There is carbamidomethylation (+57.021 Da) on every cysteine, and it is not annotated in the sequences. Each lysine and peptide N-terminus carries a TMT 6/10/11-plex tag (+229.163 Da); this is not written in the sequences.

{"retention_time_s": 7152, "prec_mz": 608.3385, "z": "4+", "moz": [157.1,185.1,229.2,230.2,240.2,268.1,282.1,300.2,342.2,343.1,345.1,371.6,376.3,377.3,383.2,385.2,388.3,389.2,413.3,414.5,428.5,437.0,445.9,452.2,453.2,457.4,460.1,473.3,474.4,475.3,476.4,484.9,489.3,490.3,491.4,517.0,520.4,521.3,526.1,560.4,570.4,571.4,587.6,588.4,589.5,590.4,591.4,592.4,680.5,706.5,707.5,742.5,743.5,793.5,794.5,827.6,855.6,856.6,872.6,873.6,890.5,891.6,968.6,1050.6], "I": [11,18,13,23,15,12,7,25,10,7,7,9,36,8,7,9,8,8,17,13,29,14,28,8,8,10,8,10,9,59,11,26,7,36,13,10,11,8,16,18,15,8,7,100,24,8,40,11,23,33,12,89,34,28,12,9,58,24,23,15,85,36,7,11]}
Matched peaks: 588.4 b4, 742.5 b6, 890.5 y6, 475.3 b3, 855.6 b7, 591.4 y3, 490.3 y2, 891.6 y6 isotope, 376.3 y1, 743.5 b6 isotope, 706.5 y4, 793.5 y5, 445.9 y6++, 589.5 b4 isotope, 856.6 b7 isotope, 560.4 a4, 526.1 y7++, 570.4 b4-H2O, 491.4 y2 isotope, 794.5 y5 isotope, 707.5 y4 isotope, 476.4 b3 isotope, 592.4 y3 isotope, 1050.6 y7, 520.4 b9++, 457.4 b3-H2O, 473.3 y2-NH3, 388.3 b2, 377.3 y1 isotope, 968.6 b8
Sequence: SASIPGILALDLCPSDTNK (99%)
Theoretical neutral mass: 2429.3242 Da | Explained intensity: 67% | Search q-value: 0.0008 | Protein match: Pre-mRNA-processing factor 19 (PRPF19, Q9UMS4) | Location: 218-236 | Measured neutral mass: 2429.325 Da

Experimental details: Organism of origin: Homo sapiens. Enzyme used for proteolysis: trypsin. Acquired on Orbitrap Fusion with HCD. The fragment scans are low resolution (about ±0.5 m/z).